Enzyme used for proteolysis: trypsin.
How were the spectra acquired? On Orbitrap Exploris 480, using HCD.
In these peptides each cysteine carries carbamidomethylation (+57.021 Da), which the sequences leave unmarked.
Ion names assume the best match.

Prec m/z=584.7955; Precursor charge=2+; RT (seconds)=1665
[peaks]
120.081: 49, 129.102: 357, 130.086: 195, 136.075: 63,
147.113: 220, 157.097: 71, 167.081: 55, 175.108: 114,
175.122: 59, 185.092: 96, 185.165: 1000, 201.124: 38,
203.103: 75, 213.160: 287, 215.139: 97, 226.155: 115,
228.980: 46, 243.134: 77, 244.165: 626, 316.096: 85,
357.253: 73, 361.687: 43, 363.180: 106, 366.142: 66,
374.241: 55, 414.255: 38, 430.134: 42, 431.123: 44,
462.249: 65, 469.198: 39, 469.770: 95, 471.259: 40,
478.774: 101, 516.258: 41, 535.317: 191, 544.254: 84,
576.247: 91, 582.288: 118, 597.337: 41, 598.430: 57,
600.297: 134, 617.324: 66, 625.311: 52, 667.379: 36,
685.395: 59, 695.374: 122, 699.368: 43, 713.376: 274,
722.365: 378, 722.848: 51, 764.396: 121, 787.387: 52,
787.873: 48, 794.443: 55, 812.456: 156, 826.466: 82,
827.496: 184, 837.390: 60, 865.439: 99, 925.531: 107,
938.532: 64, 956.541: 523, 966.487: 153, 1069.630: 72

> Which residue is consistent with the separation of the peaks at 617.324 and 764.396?
The gap is 147.072, which matches phenylalanine (F), residue mass 147.068.

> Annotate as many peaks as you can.
147.113 y1 +K, 374.241 y4 +GGL, 617.324 y6 +NE, 764.396 y7 +F, 865.439 y8 +T, 966.487 y9 +T, 203.103 b2 +TT, 129.102 y1-H2O, 130.086 y1-NH3, 600.297 y6-NH3, 185.092 b2-H2O, 175.108 a2, 120.081 imm(F)

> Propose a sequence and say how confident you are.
{"TTTTFNEGGLK": 0.99}

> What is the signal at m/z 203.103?
m/z 203.103 is due to b2, that is, the first 2 residues (TT), charge 1+.

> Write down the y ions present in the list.
y1, y4, y6, y7, y8 and y9.

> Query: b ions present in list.
b2.